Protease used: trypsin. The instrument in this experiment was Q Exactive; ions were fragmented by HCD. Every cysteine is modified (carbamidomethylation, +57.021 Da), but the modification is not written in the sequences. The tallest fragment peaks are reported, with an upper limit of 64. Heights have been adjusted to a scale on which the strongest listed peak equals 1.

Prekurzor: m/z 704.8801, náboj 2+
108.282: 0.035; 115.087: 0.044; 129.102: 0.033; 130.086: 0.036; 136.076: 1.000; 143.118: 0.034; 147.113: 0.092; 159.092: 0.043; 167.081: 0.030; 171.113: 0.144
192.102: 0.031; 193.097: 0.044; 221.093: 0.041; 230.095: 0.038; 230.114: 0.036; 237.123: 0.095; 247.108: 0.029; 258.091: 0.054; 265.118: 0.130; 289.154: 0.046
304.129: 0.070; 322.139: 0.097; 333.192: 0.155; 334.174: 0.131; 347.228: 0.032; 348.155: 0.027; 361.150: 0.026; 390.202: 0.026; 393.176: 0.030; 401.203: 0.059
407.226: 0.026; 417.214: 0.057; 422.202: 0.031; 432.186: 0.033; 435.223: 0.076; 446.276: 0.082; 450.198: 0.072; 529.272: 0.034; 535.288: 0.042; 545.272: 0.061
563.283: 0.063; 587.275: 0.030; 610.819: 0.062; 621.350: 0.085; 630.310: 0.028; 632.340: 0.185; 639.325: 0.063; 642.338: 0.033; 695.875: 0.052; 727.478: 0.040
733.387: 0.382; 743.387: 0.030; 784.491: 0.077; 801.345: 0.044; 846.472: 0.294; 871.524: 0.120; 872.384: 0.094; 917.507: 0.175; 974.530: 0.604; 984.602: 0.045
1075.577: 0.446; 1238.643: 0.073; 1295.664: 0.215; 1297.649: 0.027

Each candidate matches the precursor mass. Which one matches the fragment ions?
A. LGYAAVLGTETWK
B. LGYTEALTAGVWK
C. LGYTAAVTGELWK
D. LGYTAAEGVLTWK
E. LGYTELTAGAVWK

Choice C, LGYTAAVTGELWK. Ion matches (b and y): 9 for A, 9 for B, 12 for C, 9 for D and 9 for E.

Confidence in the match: firm
What each peak is:
- 129.102: y_1-18
- 130.086: y_1-17
- 136.076: Y immonium
- 143.118: a_2
- 147.113: y_1
- 159.092: W immonium
- 171.113: b_2
- 193.097: internal-GY-28
- 221.093: internal-GY
- 237.123: internal-YT-28
- 247.108: internal-YT-18
- 265.118: internal-YT
- 304.129: internal-GYT-18
- 322.139: internal-GYT
- 333.192: y_2
- 334.174: b_3
- 393.176: internal-GYTA
- 401.203: internal-TGEL
- 407.226: a_4
- 417.214: b_4-18
- 435.223: b_4
- 446.276: y_3
- 610.819: y_11-18^2
- 632.340: y_5
- 639.325: y_12-18^2
- 695.875: precursor-18^2
- 733.387: y_6
- 974.530: y_9
- 1075.577: y_10
- 1238.643: y_11
- 1295.664: y_12